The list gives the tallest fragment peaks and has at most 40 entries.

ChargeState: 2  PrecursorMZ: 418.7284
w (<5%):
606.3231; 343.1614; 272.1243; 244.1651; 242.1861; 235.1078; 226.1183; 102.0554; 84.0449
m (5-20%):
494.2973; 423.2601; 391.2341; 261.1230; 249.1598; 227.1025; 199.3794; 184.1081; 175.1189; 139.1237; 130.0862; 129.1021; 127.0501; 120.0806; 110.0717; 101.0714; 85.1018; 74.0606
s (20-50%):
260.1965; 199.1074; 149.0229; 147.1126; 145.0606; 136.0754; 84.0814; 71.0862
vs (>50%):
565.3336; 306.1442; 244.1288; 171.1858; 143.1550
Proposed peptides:
1. [Carbamidomethyl]-DVAAYIK | 70%
2. anything else | 30%
Fragment annotation: 84.0814 Imm-K-NH3, 129.1021 y_1-H2O, 130.0862 y_1-NH3, 136.0754 Imm-Y, 145.0606 a_1, 147.1126 y_1, 235.1078 internal AY, 242.1861 y_2-H2O, 244.1288 a_2, 260.1965 y_2, 272.1243 b_2, 306.1442 internal AAY, 343.1614 b_3, 423.2601 y_3, 494.2973 y_4, 565.3336 y_5

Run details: Organism: Schistosoma mansoni. Experimental condition: material: esophageal fragment of adult worm; time: adult, 45 days after mouse infection. Proteins were digested with trypsin. Instrument = Q Exactive HF.